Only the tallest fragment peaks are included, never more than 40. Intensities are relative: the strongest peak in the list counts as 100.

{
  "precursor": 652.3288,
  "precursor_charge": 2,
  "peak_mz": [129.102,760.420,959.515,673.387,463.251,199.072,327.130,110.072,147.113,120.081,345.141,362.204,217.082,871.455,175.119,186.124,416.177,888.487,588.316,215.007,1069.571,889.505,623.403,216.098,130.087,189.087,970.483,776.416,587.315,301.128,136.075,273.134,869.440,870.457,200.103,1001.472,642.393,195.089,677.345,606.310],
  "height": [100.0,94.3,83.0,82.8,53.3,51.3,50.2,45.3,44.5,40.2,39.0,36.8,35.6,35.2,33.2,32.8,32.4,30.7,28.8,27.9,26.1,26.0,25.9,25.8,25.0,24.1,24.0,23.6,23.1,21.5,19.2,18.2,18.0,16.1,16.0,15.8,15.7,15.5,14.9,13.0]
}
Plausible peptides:
1. DTQAQSPITSQK (prob. 0.99)
Modified residues: none | Calculated monoisotopic mass: 1302.6416 Da | Error: +1.1 ppm | Explained intensity: 64% | Bonds covered: 8 of 11 | Protein: Acetyltransferase component of pyruvate dehydrogenase complex (LOC100839523, A0A0Q3F6U3) | Position in protein: 278-289 | Protein's organism: Brachypodium distachyon | Neutral mass: 1302.643 Da | Stretches of unproven order: D1-T2, P7-I8, S10-Q11
Fragment assignments: 129.102 (y1-H2O), 130.087 (y1-NH3), 147.113 (y1), 189.087 (a2), 199.072 (b2-H2O), 200.103 (internal QA), 216.098 (internal QS), 217.082 (b2), 327.130 (b3-H2O), 345.141 (b3), 362.204 (y3), 416.177 (b4), 463.251 (y4), 673.387 (y6), 760.420 (y7), 871.455 (y8-NH3), 888.487 (y8), 959.515 (y9), 1069.571 (y10-H2O)

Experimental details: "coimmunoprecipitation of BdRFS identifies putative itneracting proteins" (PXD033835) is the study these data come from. The sample was obtained from Brachypodium distachyon. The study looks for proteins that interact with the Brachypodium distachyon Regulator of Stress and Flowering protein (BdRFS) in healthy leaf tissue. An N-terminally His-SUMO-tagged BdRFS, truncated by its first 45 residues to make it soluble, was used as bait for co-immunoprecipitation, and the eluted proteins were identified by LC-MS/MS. Experimental condition: material: leaf; health: healthy; extract: co-immunoprecipitation eluate, in-gel trypsin digest. The digesting enzyme was trypsin. MS used: Q Exactive HF. The software merged each recognised isotope cluster into one peak at charge 1.